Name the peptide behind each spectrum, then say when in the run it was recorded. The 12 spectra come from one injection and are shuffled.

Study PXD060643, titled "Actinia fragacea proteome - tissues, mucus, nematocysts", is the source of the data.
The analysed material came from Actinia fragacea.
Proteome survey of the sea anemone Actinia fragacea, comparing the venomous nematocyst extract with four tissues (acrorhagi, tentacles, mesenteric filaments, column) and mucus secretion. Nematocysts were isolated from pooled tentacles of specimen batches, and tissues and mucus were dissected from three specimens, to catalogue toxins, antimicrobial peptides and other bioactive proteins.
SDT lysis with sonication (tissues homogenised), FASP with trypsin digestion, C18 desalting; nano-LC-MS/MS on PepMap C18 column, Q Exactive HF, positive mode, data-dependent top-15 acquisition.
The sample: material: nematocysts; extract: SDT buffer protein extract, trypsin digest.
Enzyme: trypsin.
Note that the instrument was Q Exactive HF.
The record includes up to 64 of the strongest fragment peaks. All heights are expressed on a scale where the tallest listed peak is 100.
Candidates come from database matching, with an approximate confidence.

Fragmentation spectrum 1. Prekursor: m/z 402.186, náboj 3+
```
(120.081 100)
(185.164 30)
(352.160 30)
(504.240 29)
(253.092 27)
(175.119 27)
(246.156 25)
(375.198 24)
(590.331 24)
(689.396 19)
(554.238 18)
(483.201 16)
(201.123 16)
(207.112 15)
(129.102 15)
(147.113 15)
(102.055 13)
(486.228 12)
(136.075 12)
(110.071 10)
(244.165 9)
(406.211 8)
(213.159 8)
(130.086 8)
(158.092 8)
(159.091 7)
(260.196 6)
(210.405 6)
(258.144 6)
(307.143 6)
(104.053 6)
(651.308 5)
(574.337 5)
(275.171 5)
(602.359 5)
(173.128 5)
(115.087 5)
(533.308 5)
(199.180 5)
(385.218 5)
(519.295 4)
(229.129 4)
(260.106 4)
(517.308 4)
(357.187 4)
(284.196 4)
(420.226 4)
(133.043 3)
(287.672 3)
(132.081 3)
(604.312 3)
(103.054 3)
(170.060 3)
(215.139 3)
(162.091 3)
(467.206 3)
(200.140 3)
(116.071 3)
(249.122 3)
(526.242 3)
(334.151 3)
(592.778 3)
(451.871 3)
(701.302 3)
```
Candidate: DHVMAFEEAR (0.99)
Ions assigned: 175.119 = y1; 246.156 = y2; 375.198 = y3; 504.240 = y4; 651.308 = y5; 253.092 = b2; 352.160 = b3; 483.201 = b4; 554.238 = b5; 701.302 = b6; 158.092 = y1-17; 229.129 = y2-17; 357.187 = y3-18; 486.228 = y4-18; 334.151 = b3-18; 526.242 = a5; 102.055 = imm. E; 104.053 = imm. M; 110.071 = imm. H; 120.081 = imm. F
Eluted at 28.8 min

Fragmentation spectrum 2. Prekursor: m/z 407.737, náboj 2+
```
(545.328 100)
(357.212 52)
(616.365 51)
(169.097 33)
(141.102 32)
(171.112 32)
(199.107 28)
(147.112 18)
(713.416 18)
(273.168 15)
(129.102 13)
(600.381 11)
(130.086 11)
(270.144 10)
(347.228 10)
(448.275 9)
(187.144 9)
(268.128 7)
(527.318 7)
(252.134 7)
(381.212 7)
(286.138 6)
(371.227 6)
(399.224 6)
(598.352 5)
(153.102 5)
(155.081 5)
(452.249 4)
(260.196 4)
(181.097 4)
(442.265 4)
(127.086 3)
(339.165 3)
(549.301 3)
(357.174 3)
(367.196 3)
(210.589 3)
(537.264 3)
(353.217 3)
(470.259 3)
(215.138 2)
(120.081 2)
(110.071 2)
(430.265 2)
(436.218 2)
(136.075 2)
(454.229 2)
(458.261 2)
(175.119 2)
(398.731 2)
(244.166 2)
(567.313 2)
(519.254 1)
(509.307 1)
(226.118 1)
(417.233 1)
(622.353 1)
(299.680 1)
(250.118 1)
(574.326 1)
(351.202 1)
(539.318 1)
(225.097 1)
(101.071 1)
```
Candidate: TPAPTSIK (0.99)
Ions assigned: 147.112 = y1; 260.196 = y2; 347.228 = y3; 448.275 = y4; 545.328 = y5; 273.168 = y5^2; 616.365 = y6; 713.416 = y7; 357.212 = y7^2; 199.107 = b2; 270.144 = b3; 367.196 = b4; 129.102 = y1-18; 130.086 = y1-17; 430.265 = y4-18; 527.318 = y5-18; 598.352 = y6-18; 299.680 = y6-18^2; 181.097 = b2-18; 252.134 = b3-18; 537.264 = b6-18; 171.112 = a2; 398.731 = precursor-18^2; 399.224 = precursor-17^2; 141.102 = int. PA-28; 169.097 = int. PA; 268.128 = int. PTS-18; 286.138 = int. PTS; 357.174 = int. APTS; 454.229 = int. PAPTS; 567.313 = int. PAPTSI
Eluted at 15.6 min

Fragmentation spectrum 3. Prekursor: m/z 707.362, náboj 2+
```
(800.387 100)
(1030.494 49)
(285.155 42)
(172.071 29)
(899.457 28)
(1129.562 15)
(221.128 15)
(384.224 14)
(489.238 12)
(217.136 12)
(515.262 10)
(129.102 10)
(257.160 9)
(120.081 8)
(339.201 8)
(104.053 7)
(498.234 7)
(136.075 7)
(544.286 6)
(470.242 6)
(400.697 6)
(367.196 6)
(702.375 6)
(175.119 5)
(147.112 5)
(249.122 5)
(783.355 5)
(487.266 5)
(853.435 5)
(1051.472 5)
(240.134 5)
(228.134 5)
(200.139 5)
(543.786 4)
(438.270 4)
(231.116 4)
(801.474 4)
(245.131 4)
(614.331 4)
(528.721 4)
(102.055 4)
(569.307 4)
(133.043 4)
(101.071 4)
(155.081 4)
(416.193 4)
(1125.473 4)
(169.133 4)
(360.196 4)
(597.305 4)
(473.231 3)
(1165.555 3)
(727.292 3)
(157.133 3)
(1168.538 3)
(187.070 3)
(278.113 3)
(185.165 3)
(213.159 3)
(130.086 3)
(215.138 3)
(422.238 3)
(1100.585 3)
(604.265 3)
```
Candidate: GNLVMVPVDENAR (0.99)
Ions assigned: 175.119 = y1; 360.196 = y3; 489.238 = y4; 604.265 = y5; 800.387 = y7; 400.697 = y7^2; 899.457 = y8; 1030.494 = y9; 1129.562 = y10; 172.071 = b2; 285.155 = b3; 384.224 = b4; 515.262 = b5; 614.331 = b6; 783.355 = y7-17; 367.196 = b4-17; 498.234 = b5-17; 597.305 = b6-17; 257.160 = a3; 487.266 = a5; 185.165 = int. LV-28; 200.139 = int. NL-28; 213.159 = int. LV; 228.134 = int. NL; 231.116 = int. VM; 102.055 = imm. E; 104.053 = imm. M
Eluted at 47.1 min

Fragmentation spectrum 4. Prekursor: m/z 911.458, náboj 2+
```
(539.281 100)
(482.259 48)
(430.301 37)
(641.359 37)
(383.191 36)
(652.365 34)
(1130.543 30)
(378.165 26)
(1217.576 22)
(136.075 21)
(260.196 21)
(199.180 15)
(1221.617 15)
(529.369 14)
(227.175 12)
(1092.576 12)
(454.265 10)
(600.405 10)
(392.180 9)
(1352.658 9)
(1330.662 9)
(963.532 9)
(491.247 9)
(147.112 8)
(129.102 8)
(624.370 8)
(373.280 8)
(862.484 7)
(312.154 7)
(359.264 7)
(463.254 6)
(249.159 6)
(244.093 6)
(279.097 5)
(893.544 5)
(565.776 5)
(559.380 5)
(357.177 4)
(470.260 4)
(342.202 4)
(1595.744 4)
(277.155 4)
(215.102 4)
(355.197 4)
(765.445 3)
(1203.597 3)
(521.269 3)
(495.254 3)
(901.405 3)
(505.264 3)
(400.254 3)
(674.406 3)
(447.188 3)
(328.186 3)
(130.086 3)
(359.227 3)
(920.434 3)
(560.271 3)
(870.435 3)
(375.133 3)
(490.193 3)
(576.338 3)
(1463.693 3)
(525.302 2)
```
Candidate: LLDQMEETSTDTVVLK (0.99)
Ions assigned: 147.112 = y1; 260.196 = y2; 359.264 = y3; 559.380 = y5; 674.406 = y6; 862.484 = y8; 963.532 = y9; 1092.576 = y10; 1221.617 = y11; 1352.658 = y12; 1595.744 = y14; 227.175 = b2; 342.202 = b3; 470.260 = b4; 129.102 = y1-18; 130.086 = y1-17; 1203.597 = y11-18; 1463.693 = y13-17; 199.180 = a2
Eluted at 56.5 min

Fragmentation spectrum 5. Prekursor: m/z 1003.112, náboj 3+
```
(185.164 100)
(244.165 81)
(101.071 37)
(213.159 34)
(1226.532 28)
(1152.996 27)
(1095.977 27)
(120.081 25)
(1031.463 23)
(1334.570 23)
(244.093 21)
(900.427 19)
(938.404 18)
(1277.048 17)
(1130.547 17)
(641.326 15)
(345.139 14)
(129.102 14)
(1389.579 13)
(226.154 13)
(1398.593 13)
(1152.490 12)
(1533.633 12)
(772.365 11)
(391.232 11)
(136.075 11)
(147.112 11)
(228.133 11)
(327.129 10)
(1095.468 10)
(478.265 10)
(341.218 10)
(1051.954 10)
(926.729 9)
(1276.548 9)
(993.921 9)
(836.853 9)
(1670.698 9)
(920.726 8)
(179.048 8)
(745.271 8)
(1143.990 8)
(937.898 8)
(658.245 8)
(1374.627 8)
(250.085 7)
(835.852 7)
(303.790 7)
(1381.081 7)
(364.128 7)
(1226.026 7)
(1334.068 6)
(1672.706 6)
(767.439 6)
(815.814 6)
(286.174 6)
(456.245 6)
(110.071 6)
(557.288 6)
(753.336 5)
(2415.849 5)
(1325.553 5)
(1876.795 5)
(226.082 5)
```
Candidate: LVQDTFNSVEGFHC(+57.02)NEVMGAMYSFPK (0.90)
Ions assigned: 147.112 = y1; 244.165 = y2; 391.232 = y3; 478.265 = y4; 641.326 = y5; 772.365 = y6; 900.427 = y8; 1031.463 = y9; 1130.547 = y10; 1533.633 = y13; 1670.698 = y14; 835.852 = y14^2; 937.898 = y16^2; 1051.954 = y18^2; 1095.468 = y19^2; 1152.490 = y20^2; 1226.026 = y21^2; 1276.548 = y22^2; 1334.068 = y23^2; 213.159 = b2; 341.218 = b3; 456.245 = b4; 557.288 = b5; 129.102 = y1-18; 226.154 = y2-18; 993.921 = y17-17^2; 1143.990 = y20-17^2; 1325.553 = y23-17^2; 1389.579 = y24-17^2; 185.164 = a2; 228.133 = int. VQ; 244.093 = int. QD; 327.129 = int. QDT-18; 345.139 = int. QDT; 101.071 = imm. Q; 110.071 = imm. H; 120.081 = imm. F; 136.075 = imm. Y; 938.404 = y16^2 iso1; 1152.996 = y20^2 iso1; 1277.048 = y22^2 iso1
Eluted at 74.1 min

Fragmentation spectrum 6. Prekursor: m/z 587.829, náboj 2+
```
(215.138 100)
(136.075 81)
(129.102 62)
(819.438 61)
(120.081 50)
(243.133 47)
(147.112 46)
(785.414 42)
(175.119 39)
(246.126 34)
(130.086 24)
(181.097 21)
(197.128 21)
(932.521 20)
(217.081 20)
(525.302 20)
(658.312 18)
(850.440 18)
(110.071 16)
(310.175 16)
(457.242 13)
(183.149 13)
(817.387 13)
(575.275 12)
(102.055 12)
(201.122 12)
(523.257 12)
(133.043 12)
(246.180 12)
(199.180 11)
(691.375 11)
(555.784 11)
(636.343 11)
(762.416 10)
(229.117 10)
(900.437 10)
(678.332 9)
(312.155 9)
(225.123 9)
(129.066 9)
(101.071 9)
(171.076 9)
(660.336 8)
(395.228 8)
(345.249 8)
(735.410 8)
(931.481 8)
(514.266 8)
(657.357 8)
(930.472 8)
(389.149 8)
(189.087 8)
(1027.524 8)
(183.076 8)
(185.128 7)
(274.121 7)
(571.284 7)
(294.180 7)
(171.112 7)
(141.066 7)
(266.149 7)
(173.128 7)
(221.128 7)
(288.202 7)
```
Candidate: ELIGANTMVVK (0.99)
Ions assigned: 147.112 = y1; 246.180 = y2; 345.249 = y3; 691.375 = y6; 762.416 = y7; 819.438 = y8; 932.521 = y9; 243.133 = b2; 129.102 = y1-18; 130.086 = y1-17; 225.123 = b2-18; 395.228 = b4-18; 102.055 = a1; 215.138 = a2
Eluted at 44.3 min

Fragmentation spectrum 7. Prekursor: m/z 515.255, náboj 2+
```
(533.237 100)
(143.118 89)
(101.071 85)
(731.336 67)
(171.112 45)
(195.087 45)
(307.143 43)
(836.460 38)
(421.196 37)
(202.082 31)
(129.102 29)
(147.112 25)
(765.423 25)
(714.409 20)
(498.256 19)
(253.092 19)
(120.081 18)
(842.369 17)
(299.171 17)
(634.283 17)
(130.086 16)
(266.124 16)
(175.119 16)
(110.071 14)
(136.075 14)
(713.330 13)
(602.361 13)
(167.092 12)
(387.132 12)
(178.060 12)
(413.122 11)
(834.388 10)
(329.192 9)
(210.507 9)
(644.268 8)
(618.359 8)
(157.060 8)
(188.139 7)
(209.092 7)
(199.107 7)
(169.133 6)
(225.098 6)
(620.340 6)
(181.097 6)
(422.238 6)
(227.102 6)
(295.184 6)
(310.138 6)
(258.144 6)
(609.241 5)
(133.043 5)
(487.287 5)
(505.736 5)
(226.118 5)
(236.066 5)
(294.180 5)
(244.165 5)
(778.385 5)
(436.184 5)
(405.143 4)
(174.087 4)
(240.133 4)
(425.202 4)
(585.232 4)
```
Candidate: GIQPTPEC(+57.02)K (0.99)
Ions assigned: 147.112 = y1; 307.143 = y2; 436.184 = y3; 533.237 = y4; 634.283 = y5; 731.336 = y6; 171.112 = b2; 299.171 = b3; 129.102 = y1-18; 130.086 = y1-17; 713.330 = y6-18; 842.369 = y7-17; 421.196 = y7-18^2; 143.118 = a2; 181.097 = int. PT-18; 199.107 = int. PT; 209.092 = int. PE-18; 226.118 = int. QP; 227.102 = int. PE; 387.132 = int. PEC(+57.02); 425.202 = int. PTPE; 585.232 = int. PTPEC(+57.02); 101.071 = imm. Q; 133.043 = imm. C(cam)
Eluted at 15.3 min

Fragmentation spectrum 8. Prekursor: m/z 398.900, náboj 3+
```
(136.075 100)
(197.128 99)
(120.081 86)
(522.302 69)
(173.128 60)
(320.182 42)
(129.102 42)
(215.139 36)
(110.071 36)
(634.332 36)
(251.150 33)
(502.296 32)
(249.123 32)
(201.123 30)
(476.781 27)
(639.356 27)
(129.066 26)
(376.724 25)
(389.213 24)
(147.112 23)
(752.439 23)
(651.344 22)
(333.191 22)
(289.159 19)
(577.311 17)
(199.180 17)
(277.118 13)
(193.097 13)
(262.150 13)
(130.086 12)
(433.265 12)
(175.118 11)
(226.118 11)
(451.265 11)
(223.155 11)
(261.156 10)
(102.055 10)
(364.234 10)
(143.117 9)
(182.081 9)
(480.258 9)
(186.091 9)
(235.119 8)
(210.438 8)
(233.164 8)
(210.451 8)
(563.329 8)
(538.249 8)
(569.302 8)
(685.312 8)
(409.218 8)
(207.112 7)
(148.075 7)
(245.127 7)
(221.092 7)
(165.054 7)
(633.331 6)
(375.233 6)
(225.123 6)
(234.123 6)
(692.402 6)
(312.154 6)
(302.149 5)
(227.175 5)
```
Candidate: EISLLHLGANK (0.99)
Ions assigned: 147.112 = y1; 261.156 = y2; 389.213 = y4; 502.296 = y5; 639.356 = y6; 320.182 = y6^2; 752.439 = y7; 376.724 = y7^2; 433.265 = y8^2; 476.781 = y9^2; 129.102 = y1-18; 130.086 = y1-17; 225.123 = b2-18; 312.154 = b3-18; 102.055 = a1; 215.139 = a2; 364.234 = int. LLH; 451.265 = int. SLLH; 110.071 = imm. H
Eluted at 44.8 min

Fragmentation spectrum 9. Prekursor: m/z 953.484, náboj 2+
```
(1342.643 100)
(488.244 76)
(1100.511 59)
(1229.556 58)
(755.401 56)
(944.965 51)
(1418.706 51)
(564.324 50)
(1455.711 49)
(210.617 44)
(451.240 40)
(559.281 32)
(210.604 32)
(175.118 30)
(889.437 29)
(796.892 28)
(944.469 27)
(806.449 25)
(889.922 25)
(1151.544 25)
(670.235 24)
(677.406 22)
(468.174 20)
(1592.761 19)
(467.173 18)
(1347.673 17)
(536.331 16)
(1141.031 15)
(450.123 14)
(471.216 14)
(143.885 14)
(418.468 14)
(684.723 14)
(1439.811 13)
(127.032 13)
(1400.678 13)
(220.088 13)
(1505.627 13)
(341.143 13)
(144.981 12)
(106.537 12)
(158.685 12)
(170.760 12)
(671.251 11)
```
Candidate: KGQHLLEGQC(+57.02)PVAPSER (0.99)
Ions assigned: 175.118 = y1; 488.244 = y4; 559.281 = y5; 755.401 = y7; 1100.511 = y10; 1229.556 = y11; 1342.643 = y12; 1455.711 = y13; 796.892 = y14^2; 889.437 = y16^2; 451.240 = b4; 564.324 = b5; 677.406 = b6; 806.449 = b7; 1347.673 = b12; 1418.706 = b13; 471.216 = y4-17; 536.331 = a5; 944.469 = precursor-18^2; 944.965 = precursor-17^2
Eluted at 22.9 min

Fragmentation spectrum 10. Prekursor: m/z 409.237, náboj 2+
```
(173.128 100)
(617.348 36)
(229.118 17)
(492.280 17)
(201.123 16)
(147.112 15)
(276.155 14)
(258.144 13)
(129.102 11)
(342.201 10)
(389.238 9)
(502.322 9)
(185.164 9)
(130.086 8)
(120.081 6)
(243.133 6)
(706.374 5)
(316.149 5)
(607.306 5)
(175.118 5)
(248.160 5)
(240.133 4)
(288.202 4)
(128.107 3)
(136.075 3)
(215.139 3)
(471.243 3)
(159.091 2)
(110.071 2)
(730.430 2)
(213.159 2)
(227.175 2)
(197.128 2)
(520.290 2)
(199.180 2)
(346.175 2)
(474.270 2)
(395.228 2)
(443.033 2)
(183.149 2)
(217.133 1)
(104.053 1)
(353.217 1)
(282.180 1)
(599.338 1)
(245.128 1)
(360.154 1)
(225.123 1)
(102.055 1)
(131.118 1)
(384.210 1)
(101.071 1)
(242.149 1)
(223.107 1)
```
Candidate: SLDLLEK (0.99)
Ions assigned: 147.112 = y1; 276.155 = y2; 389.238 = y3; 502.322 = y4; 617.348 = y5; 730.430 = y6; 201.123 = b2; 316.149 = b3; 129.102 = y1-18; 130.086 = y1-17; 258.144 = y2-18; 599.338 = y5-18; 173.128 = a2; 199.180 = int. LL-28; 215.139 = int. LE-28; 225.123 = int. LE-18; 227.175 = int. LL; 229.118 = int. LD; 243.133 = int. LE; 342.201 = int. LDL; 471.243 = int. DLLE; 102.055 = imm. E
Probably co-isolated: IVDPFTK, 2+, precursor 410.24. Ions: 213.159 = b2; 248.160 = y2; 395.228 = y3; 492.280 = y4; 607.306 = y5; 706.374 = y6
Eluted at 39.8 min

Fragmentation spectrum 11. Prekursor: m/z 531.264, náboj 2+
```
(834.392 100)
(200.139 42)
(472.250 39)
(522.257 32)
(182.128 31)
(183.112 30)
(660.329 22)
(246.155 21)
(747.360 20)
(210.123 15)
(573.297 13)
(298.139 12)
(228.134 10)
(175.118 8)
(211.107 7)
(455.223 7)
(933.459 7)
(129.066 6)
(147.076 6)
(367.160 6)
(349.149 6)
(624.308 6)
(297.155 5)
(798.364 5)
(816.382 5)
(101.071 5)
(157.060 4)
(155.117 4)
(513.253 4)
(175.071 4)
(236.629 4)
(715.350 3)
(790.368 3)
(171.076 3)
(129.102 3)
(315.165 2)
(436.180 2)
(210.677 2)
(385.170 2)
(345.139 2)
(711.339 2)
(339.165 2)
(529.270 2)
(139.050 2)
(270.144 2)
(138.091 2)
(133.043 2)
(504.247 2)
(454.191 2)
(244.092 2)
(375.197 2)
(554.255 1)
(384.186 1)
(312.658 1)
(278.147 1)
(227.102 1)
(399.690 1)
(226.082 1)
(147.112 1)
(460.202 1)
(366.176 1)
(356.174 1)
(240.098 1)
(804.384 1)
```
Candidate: QVSSSTPEAR (0.99)
Ions assigned: 175.118 = y1; 246.155 = y2; 375.197 = y3; 472.250 = y4; 573.297 = y5; 660.329 = y6; 747.360 = y7; 834.392 = y8; 933.459 = y9; 228.134 = b2; 315.165 = b3; 455.223 = y4-17; 278.147 = y5-18^2; 210.123 = b2-18; 211.107 = b2-17; 297.155 = b3-18; 298.139 = b3-17; 384.186 = b4-18; 385.170 = b4-17; 798.364 = b8-18; 101.071 = a1; 200.139 = a2; 522.257 = precursor-18^2; 147.076 = int. SS-28; 157.060 = int. SS-18; 175.071 = int. SS; 227.102 = int. PE
Eluted at 9.3 min

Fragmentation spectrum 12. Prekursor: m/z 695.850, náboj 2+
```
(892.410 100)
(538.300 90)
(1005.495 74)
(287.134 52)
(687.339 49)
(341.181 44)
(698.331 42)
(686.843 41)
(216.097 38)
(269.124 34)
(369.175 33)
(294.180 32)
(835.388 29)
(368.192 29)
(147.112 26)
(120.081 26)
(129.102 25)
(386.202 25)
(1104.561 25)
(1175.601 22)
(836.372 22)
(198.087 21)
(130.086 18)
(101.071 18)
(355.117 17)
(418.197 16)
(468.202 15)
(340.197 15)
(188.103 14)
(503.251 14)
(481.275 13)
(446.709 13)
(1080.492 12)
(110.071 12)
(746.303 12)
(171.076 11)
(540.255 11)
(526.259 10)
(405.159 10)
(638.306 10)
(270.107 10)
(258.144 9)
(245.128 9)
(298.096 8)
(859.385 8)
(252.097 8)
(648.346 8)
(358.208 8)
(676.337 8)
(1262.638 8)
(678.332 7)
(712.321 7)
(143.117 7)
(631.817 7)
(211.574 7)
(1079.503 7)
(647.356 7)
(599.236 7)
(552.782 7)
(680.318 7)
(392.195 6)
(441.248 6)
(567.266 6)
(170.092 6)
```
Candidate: QSAVIGHC(+57.02)PFFK (0.99)
Ions assigned: 147.112 = y1; 294.180 = y2; 441.248 = y3; 538.300 = y4; 698.331 = y5; 835.388 = y6; 418.197 = y6^2; 892.410 = y7; 446.709 = y7^2; 1005.495 = y8; 503.251 = y8^2; 1104.561 = y9; 552.782 = y9^2; 1175.601 = y10; 1262.638 = y11; 631.817 = y11^2; 216.097 = b2; 287.134 = b3; 386.202 = b4; 129.102 = y1-18; 130.086 = y1-17; 198.087 = b2-18; 269.124 = b3-18; 270.107 = b3-17; 368.192 = b4-18; 369.175 = b4-17; 481.275 = b5-18; 676.337 = b7-17; 836.372 = b8-17; 1079.503 = b10-18; 1080.492 = b10-17; 540.255 = b10-18^2; 101.071 = a1; 188.103 = a2; 358.208 = a4; 686.843 = precursor-18^2; 687.339 = precursor-17^2; 245.128 = int. PF; 258.144 = int. SAV; 298.096 = int. HC(+57.02); 355.117 = int. GHC(+57.02); 392.195 = int. PFF; 405.159 = int. C(+57.02)PF; 468.202 = int. IGHC(+57.02); 110.071 = imm. H; 120.081 = imm. F
Eluted at 38.7 min